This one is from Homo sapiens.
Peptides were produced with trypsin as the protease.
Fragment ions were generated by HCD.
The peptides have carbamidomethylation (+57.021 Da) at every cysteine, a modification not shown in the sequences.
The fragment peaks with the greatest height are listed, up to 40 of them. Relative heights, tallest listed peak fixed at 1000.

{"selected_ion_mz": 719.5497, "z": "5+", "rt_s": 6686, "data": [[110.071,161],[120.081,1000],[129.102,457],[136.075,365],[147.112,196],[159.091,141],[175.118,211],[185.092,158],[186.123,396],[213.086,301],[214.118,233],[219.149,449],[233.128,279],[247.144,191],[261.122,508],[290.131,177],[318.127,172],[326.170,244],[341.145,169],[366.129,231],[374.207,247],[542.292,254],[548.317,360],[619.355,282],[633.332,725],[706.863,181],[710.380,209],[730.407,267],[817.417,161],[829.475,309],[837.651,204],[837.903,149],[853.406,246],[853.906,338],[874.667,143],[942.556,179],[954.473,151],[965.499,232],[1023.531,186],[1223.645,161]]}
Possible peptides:
#1 VFEMSQDKNLYHN[+0.9840]LCTSLFPTIHGNDEVKR: outside chance
#2 VFEMSQDKN[+0.9840]LYHNLCTSLFPTIHGNDEVKR: outside chance
#3 VFEMSQ[+0.9840]DKNLYHNLCTSLFPTIHGNDEVKR: outside chance
#4 VFEMSQDKNLYHNLCTSLFPTIHGNDEVKR picked at isotope +1: outside chance
Precursor neutral mass: 3592.712 Da
Labelled peaks, assuming the first:
mz,ion
120.08,imm. F
633.33,y11++
219.15,a2
136.08,imm. Y
175.12,y1
247.14,b2
706.86,y12++
110.07,imm. H
817.42,y7
954.47,y8